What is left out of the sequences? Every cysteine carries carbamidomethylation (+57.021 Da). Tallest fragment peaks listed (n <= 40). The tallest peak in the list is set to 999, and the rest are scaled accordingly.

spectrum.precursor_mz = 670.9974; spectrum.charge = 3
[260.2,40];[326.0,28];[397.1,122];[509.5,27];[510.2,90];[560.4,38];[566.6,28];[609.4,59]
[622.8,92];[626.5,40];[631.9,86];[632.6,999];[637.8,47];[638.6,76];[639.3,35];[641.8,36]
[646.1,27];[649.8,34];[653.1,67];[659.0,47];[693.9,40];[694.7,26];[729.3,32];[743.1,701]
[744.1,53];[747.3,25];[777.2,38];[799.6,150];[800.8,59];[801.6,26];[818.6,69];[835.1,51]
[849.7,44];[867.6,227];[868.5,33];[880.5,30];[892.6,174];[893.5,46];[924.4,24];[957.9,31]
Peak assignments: y2 = 260.2, y7 = 880.5, y10^2+ = 609.4, y11^2+ = 659.0, y13^2+ = 743.1, y14^2+ = 799.6, y15^2+ = 835.1, y16^2+ = 892.6, y6-H2O = 747.3, y10-H3PO4^2+ = 560.4, y13-H3PO4^2+ = 693.9, b4-NH3 = 397.1, b5-NH3 = 510.2, b13-H3PO4^2+ = 632.6, b16-H2O^2+ = 867.6
Rank 1: QVDALPAVAS[+79.9663]VDDFKDIK
Probability: 99%
Molecular formula: C86H140N21O32P
Error: -0.4 ppm
Intensity explained: 72%
Stretches of unproven order: Q1-V2, P6-A7, A9-V11, D12-D16, I17-K18

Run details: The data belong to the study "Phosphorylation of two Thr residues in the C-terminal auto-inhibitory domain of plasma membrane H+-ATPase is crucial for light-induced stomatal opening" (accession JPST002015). Sample source (organism): Arabidopsis thaliana. Experimental condition: material: guard cell protoplasts; extract: phosphopeptides (HAMMOC enrichment). The proteins underwent trypsin digestion. Instrument for these spectra: LTQ Orbitrap. Fragments were measured at unit resolution, so match them within 0.5 m/z.